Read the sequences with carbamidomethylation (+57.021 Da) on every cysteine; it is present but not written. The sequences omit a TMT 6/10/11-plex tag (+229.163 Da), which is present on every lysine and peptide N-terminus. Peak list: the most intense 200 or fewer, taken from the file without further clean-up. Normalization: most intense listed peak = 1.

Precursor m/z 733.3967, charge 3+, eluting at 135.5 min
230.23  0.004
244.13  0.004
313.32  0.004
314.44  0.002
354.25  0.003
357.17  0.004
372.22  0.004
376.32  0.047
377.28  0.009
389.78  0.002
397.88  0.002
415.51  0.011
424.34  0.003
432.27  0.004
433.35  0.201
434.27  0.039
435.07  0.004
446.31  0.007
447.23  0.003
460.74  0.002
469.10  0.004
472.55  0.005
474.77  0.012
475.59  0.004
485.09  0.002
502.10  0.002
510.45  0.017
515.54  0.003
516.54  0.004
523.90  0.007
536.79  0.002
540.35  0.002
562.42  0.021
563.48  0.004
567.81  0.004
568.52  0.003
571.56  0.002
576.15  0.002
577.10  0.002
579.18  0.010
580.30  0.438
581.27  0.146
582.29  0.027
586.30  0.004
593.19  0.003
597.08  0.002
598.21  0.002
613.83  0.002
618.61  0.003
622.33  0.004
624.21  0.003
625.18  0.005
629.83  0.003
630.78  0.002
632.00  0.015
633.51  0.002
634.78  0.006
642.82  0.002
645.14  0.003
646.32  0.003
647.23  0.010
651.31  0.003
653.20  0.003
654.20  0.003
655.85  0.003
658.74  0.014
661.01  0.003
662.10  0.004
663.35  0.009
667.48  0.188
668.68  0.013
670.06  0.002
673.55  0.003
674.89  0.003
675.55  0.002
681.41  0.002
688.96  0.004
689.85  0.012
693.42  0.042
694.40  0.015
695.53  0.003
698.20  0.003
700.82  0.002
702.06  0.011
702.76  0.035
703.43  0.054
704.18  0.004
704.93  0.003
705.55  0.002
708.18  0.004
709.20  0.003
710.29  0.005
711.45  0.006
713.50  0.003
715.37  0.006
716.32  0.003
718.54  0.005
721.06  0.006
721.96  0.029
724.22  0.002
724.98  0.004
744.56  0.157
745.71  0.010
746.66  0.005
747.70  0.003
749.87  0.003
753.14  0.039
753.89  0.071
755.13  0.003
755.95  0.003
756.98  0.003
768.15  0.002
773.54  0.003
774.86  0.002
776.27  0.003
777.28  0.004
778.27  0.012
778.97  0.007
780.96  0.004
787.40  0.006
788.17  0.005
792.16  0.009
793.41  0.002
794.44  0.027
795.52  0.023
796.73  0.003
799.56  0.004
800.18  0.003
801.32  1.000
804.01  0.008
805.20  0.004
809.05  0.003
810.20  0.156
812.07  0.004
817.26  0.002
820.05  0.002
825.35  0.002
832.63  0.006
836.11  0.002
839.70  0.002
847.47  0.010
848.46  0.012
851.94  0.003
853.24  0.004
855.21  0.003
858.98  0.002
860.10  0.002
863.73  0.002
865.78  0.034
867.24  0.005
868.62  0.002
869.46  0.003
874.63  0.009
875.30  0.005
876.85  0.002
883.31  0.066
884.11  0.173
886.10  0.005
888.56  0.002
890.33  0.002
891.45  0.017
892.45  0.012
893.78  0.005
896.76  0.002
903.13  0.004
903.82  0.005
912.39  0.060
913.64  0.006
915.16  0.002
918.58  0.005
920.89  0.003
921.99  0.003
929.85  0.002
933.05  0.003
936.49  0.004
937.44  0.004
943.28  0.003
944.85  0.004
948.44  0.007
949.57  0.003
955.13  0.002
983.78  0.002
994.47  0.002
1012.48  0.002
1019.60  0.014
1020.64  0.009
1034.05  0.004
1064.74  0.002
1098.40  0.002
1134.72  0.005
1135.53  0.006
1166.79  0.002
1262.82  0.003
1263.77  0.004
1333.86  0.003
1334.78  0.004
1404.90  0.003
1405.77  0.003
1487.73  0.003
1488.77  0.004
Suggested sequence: GGATMMLGADQAATIFGK (prob. 0.99)
Mods: only the fixed ones
Formula: C90[13C]8H162N22[15N]2O28S2
Intensity explained: 66%
Bond coverage: 6 of 17
Precursor neutral mass: 2197.168 Da
Fragment matches: 376.32 (y1), 377.28 (y1 iso1), 433.35 (y2), 434.27 (y2 iso1), 562.42 (y3-H2O), 563.48 (y3-H2O iso1), 580.30 (y3), 581.27 (y3 iso1), 667.48 (b12++), 693.42 (y4), 694.40 (y4 iso1), 744.56 (b14-H2O++), 794.44 (y5), 801.32 (b15-H2O++), 810.20 (b15++), 912.39 (b17++)

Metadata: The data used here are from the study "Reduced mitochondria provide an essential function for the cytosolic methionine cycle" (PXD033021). Sample: Paratrimastix pyriformis. Recorded for this sample: material: cells; tmt channels: differential centrifugation subcellular fractions (LOPIT). For digestion, trypsin was used. Acquisition: CID on Orbitrap Fusion. Low-resolution MS/MS; allow 0.5 m/z on fragment masses.